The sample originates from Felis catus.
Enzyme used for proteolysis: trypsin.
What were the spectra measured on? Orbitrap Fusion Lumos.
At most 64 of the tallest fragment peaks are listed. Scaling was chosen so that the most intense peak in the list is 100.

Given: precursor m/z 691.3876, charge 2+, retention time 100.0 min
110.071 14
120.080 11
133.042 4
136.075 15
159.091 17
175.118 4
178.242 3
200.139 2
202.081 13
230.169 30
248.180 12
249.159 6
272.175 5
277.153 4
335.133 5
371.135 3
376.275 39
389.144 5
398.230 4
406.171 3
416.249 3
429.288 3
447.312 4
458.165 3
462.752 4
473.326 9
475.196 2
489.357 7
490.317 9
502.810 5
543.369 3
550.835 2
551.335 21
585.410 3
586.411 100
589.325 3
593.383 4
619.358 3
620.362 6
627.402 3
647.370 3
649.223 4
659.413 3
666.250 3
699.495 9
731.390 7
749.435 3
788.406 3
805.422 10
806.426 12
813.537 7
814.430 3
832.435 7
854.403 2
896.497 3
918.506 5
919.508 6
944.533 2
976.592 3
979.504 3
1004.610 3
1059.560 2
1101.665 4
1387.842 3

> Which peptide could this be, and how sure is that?
SNFGYNIPLK[+229.1629]
Probability: 99%

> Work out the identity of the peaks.
imm F: 120.080
imm Y: 136.075
b2+: 202.081
cleaved tag: 230.169
int(GYN): 335.133
y1+: 376.275
b4-NH3+: 389.144
b4+: 406.171
y2+: 489.357
y3+: 586.411
b6-NH3+: 666.250
y4+: 699.495
y5+: 813.537
y6+: 976.592

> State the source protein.
Proteasome subunit alpha type (PSMA3, A0A337SD26), residues 101 to 110.

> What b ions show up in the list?
b2 and b4.

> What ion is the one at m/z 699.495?
The annotation at m/z 699.495 is y4+, which stands for the last 4 residues (IPLK), charge 1+.